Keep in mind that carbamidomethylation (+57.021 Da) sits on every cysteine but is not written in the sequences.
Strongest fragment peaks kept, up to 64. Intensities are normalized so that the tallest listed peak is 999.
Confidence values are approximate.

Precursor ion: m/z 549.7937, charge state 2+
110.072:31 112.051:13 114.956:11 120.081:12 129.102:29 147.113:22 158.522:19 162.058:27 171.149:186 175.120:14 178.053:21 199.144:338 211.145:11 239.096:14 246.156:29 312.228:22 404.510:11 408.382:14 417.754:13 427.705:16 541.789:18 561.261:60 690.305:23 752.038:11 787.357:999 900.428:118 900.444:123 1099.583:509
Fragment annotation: 175.12 y1, 246.16 y2, 561.26 y5, 690.31 y6, 787.36 y7, 900.44 y8, 199.14 b2, 312.23 b3, 171.15 a2, 211.15 internal LP
Possible identities:
  VVLPEGEEAR [near certain, 99%]
Formula: C47H79N13O17
Calculated mass: 1097.5717 Da
Precursor error: +1.1 ppm
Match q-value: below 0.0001
From protein: NADP-dependent malic enzyme (maeB, P76558)
Residues: 445-454
Species: Escherichia coli
Neutral mass: 1097.573 Da
Stretches of unproven order: G6-E8

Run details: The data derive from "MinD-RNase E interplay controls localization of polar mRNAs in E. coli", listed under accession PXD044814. Species: Escherichia coli. The peptides come from proteins digested with trypsin. Spectrometer: Q Exactive Plus. Charge deconvolution was applied to those fragments whose charge was readable.